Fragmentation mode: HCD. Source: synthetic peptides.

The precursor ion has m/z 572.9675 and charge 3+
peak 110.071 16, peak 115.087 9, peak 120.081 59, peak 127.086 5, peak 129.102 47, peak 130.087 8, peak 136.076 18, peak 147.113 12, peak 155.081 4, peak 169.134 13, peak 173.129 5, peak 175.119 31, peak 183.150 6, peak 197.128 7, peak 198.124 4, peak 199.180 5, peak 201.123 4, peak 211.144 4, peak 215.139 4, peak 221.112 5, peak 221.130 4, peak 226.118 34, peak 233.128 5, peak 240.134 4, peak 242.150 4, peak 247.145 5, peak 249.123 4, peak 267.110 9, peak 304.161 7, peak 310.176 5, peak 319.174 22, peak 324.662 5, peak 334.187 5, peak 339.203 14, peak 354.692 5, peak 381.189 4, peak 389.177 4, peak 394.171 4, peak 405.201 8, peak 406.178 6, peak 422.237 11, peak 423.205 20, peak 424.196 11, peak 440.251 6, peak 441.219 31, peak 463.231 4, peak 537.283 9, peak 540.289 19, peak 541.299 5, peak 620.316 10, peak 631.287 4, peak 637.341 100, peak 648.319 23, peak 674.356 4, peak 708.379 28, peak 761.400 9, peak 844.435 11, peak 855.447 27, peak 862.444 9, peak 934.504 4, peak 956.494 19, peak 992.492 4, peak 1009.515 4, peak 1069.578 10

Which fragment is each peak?
175.119 [y1 +R]; 304.161 [y2 +E]; 441.219 [y3 +H]; 221.112 [y3²⁺]; 540.289 [y4 +V]; 637.341 [y5 +P]; 319.174 [y5²⁺]; 708.379 [y6 +A]; 354.692 [y6²⁺]; 855.447 [y7 +F]; 956.494 [y8 +T]; 1069.578 [y9 +L]; 423.205 [b3 +KMY]; 648.319 [b5 +PQ]; 324.662 [b5²⁺]; 761.400 [b6 +L]; 862.444 [b7 +T]; 1009.515 [b8 +F]; 424.196 [y3-NH3]; 620.316 [y5-NH3]; 406.178 [b3-NH3]; 631.287 [b5-NH3]; 844.435 [b7-H2O]; 992.492 [b8-NH3]; 169.134 [int PV-CO]; 197.128 [int PV]; 198.124 [int PQ-CO]; 215.139 [int LT]; 221.130 [int TF-CO]; 226.118 [int PQ]; 242.150 [int QL]; 249.123 [int TF]; 267.110 [int HE]; 334.187 [int PVH]; 339.203 [int PQL]; 440.251 [int PQLT]; 463.231 [int PVHE]; 110.071 [Imm-H]; 120.081 [Imm-F]; 136.076 [Imm-Y]

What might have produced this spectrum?
KMYPQLTFAPVHER (confident, 99%)

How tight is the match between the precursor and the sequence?
The computed m/z is 572.9679; the error is therefore -0.6 ppm.